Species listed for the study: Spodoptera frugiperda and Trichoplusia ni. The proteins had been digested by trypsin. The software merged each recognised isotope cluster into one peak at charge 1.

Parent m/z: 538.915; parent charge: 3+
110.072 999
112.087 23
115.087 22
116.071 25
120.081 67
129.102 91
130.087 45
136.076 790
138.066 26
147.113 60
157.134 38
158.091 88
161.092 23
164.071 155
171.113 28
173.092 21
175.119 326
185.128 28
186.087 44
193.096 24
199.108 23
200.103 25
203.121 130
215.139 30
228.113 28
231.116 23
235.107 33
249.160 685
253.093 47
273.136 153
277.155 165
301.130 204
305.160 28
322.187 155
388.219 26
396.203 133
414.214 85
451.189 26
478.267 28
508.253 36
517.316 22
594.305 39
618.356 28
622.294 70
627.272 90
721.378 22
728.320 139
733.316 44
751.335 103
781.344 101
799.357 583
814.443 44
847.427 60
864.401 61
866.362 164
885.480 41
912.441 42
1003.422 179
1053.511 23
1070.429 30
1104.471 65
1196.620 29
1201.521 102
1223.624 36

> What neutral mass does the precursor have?
Computed: 1613.723 Da. Method: (m/z − 1.00728) × 3.

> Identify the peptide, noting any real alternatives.
HYLPTHDENGEFR (99%)

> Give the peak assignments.
110.07 Imm-H; 136.08 Imm-Y; 249.16 int YL-CO; 175.12 y1; 301.13 b2; 1003.42 y8; 277.16 int YL; 866.36 y7; 322.19 y2; 273.14 a2; 396.20 b3-H2O; 751.34 y6; 1201.52 y10; 158.09 y1-NH3; 414.21 b3; 622.29 y5; 120.08 Imm-F; 1104.47 y9; 864.40 b7; 253.09 int HD; 594.31 b5-H2O; 508.25 y4; 305.16 y2-NH3; 171.11 int PT-CO; 112.09 Imm-R-NH3; 199.11 int PT

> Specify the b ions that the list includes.
b2, b3 and b7.

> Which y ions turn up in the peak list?
y1, y2, y4, y5, y6, y7, y8, y9 and y10.